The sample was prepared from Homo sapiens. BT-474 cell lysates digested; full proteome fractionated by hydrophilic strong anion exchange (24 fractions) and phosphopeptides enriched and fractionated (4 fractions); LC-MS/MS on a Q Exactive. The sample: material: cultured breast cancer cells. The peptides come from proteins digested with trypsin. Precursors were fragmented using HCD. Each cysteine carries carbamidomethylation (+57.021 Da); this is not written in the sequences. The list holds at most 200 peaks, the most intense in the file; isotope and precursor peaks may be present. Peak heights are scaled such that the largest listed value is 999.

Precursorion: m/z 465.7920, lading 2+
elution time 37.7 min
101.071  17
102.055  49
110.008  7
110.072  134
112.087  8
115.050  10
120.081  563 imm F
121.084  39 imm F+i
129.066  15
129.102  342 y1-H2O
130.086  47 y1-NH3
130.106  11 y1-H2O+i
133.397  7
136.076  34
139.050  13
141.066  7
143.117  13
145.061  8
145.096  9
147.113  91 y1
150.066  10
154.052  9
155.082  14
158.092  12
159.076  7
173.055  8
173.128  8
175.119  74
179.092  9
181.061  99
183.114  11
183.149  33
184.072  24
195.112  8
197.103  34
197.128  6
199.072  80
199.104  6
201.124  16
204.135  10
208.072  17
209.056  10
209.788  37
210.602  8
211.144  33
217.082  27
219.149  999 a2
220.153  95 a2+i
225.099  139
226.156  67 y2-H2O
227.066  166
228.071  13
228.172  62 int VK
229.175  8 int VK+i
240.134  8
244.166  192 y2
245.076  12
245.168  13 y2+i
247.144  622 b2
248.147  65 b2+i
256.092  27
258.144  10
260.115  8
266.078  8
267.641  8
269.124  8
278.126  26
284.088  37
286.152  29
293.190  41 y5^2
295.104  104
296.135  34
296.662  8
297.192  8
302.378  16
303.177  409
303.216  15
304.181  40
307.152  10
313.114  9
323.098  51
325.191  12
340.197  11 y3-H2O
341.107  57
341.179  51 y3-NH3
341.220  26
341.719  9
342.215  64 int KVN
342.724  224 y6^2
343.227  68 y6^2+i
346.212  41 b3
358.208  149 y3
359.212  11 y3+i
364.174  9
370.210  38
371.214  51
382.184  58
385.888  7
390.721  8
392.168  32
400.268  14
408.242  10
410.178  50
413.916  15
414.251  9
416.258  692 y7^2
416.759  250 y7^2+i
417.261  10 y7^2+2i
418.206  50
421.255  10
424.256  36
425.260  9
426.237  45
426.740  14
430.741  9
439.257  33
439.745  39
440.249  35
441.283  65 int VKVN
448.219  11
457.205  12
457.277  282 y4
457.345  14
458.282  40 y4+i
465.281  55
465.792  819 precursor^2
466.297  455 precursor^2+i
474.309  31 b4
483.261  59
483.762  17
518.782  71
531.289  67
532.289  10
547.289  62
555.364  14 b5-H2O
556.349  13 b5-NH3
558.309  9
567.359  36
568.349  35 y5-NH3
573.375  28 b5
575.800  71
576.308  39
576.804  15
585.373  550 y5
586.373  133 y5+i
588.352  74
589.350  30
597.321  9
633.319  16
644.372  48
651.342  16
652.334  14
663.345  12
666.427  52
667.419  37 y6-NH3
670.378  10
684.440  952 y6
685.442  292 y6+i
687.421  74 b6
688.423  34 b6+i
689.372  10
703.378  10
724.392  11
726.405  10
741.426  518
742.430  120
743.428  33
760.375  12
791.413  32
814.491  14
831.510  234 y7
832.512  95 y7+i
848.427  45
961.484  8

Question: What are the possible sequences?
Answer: VFVKVNPK, near certain

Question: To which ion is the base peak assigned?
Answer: The peak at m/z 219.149 belongs to a2, i.e. the first 2 residues (VF), charge 1+, minus CO.

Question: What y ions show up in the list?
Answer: y1, y2, y3, y4, y5, y6 and y7.

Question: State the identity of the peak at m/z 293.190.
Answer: m/z 293.190: y5^2, the last 5 residues (KVNPK), charge 2+.

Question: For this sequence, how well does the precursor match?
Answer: -0.4 ppm, based on a calculated m/z of 465.7922.